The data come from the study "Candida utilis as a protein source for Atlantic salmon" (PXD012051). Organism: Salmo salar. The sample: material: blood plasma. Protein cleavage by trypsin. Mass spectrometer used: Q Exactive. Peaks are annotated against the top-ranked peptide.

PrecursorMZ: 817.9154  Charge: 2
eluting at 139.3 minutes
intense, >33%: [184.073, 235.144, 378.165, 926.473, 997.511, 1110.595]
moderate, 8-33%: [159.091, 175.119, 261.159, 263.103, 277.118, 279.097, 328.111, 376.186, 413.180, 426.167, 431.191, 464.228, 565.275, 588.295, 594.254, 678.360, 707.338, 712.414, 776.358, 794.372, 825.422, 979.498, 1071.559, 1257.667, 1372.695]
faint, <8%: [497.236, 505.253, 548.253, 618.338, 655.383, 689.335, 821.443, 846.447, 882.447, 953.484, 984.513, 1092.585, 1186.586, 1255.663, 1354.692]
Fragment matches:
m/z 175.119: y1 +R
m/z 464.228: y4 +TGM
m/z 565.275: y5 +T
m/z 678.360: y6 +L
m/z 825.422: y7 +F
m/z 926.473: y8 +T
m/z 997.511: y9 +A
m/z 1110.595: y10 +L
m/z 1257.667: y11 +F
m/z 1372.695: y12 +D
m/z 378.165: b3 +VYD
m/z 548.253: y5-NH3
m/z 979.498: y9-H2O
m/z 1092.585: y10-H2O
m/z 235.144: a2
m/z 261.159: int FL
m/z 263.103: int DF
m/z 279.097: int YD
m/z 376.186: int DFL
m/z 426.167: int YDF
First choice: VYDFLATFLTTGMR
Est. probability: 0.99
Mods: none; Elemental formula: C76H115N17O21S; Calculated monoisotopic mass: 1633.8174 Da; Mass error: -0.7 ppm; Backbone bonds with an ion: 10 of 13; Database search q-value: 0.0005; Precursor neutral mass: 1633.816 Da